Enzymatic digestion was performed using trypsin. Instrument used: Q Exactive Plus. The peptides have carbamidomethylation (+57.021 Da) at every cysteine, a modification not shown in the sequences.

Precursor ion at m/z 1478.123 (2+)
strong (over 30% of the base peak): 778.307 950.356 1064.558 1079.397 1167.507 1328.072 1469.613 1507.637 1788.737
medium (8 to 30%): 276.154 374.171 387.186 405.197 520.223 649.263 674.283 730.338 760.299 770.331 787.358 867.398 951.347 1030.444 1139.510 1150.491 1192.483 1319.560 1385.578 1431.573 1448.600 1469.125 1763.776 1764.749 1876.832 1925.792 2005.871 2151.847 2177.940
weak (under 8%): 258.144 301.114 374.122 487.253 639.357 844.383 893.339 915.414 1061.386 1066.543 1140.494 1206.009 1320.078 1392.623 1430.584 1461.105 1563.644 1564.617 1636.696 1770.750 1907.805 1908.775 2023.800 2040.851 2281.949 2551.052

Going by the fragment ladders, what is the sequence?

Given a precursor m/z of 1478.123 and a charge of 2+, the neutral mass equals 2954.231 Da.

Series: y; read from: C-terminus; start: water plus a proton (19.018):
y2 276.154: +257.136 = a gap, perhaps A + W, or E + K, or R + T
y3 405.197: +129.043 = E
y4 520.223: +115.026 = D
y5 649.263: +129.040 = E
y6 778.307: +129.044 = E
y7 893.339: +115.032 = D
y8 950.356: +57.017 = G
y9 1079.397: +129.041 = E
y10 1192.483: +113.086 = L/I
y12 1448.600: +256.117 = perhaps Q + Q
y13 1563.644: +115.044 = D
y15 1788.737: +225.093 = a gap, perhaps P + Q
y16 1925.792: +137.055 = H
y(n) 2281.949: +356.157 = a gap of unknown composition
How far from the last y ion to MH+? 673.29 = a gap of unknown composition

b ions: N-terminus first, starting mass one proton (1.007):
b(n) 301.114: +300.107 = a gap, perhaps H + Y, or N + W
b(n) 674.283: +373.169 = a gap of unknown composition
b(n) 787.358: +113.075 = L/I
b(n) 915.414: +128.056 = Q
b(n) 1030.444: +115.030 = D
b(n) 1167.507: +137.063 = H
b(n) 1392.623: +225.116 = a gap, perhaps P + Q
b(n) 1507.637: +115.014 = D
b(n) 1876.832: +369.195 = a gap of unknown composition
b(n) 2005.871: +129.039 = E

Reading, N- to C-terminus: {300.107}{373.169}LQDH{225.116}D{256.117}LEGDEEDE{257.136} (unresolved stretches are given as masses). I and L are not distinguished.

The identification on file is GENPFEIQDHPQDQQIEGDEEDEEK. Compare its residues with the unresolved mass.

300.107: GEN, 300.107 by calculation
373.169: PFE, 373.164 by calculation
225.116: PQ, 225.111 by calculation
256.117: QQ, 256.117 by calculation
257.136: EK, 257.138 by calculation
The whole peptide comes to 2954.233 Da, against 2954.231 measured.

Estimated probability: 99%
Annotated peaks: 258.144: y2-H2O+, 276.154: y2+, 301.114: b3+, 374.171: PFE internal, 387.186: y3-H2O+, 405.197: y3+, 487.253: PFEI internal, 520.223: y4+, 649.263: y5+, 674.283: b6+, 730.338: PFEIQD internal, 760.299: y6-H2O+, 770.331: b7-NH3+, 778.307: y6+, 787.358: b7+, 893.339: y7+, 915.414: b8+, 950.356: y8+, 1030.444: b9+, 1061.386: y9-H2O+, 1079.397: y9+, 1139.510: a10+, 1150.491: b10-NH3+, 1167.507: b10+, 1192.483: y10+, 1206.009: y20++, 1319.560: y22-NH3++, 1328.072: y22++, 1392.623: b12+, 1430.584: y12-H2O+, 1431.573: y12-NH3+, 1448.600: y12+, 1469.125: p-H2O++, 1469.613: p-NH3++, 1507.637: b13+, 1563.644: y13+, 1763.776: b15+, 1770.750: y15-H2O+, 1788.737: y15+, 1876.832: b16+, 1907.805: y16-H2O+, 1908.775: y16-NH3+, 1925.792: y16+, 2005.871: b17+, 2023.800: y17-NH3+, 2040.851: y17+, 2151.847: y18-NH3+, 2177.940: b19+, 2281.949: y19+, 2551.052: b22+